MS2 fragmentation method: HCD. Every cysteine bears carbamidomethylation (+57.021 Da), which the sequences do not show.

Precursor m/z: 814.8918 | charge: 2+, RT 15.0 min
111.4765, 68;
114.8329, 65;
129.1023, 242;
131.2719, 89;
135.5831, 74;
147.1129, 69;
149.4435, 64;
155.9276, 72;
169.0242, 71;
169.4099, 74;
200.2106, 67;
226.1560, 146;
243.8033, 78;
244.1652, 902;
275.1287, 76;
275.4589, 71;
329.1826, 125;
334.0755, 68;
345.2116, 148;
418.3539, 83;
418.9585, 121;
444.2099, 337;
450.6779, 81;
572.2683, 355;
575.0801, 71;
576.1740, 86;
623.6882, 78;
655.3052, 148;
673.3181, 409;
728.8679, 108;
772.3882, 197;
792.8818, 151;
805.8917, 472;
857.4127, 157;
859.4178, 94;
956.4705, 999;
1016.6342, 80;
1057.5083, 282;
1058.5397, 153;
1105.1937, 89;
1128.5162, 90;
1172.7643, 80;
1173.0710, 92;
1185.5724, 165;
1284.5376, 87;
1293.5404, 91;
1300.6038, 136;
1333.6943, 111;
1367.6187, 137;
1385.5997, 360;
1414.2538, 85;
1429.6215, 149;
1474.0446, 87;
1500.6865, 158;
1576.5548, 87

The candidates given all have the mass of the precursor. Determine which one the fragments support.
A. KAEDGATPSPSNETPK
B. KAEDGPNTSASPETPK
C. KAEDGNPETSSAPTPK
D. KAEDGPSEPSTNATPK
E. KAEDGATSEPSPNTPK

KAEDGATPSPSNETPK, candidate A. A count of matched b and y ions gives 16 for A, 10 for B, 10 for C, 10 for D and 14 for E.

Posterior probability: 99%
Interpreted peaks: 129.1023 -> y1-H2O, 147.1129 -> y1, 226.1560 -> y2-H2O, 244.1652 -> y2, 329.1826 -> b3, 345.2116 -> y3, 444.2099 -> b4, 572.2683 -> b6, 655.3052 -> b7-H2O, 673.3181 -> b7, 772.3882 -> y7, 805.8917 -> precursor-H2O^2, 857.4127 -> b9, 859.4178 -> y8, 956.4705 -> y9, 1057.5083 -> y10, 1185.5724 -> y12, 1300.6038 -> y13, 1367.6187 -> b14-H2O, 1385.5997 -> b14, 1500.6865 -> y15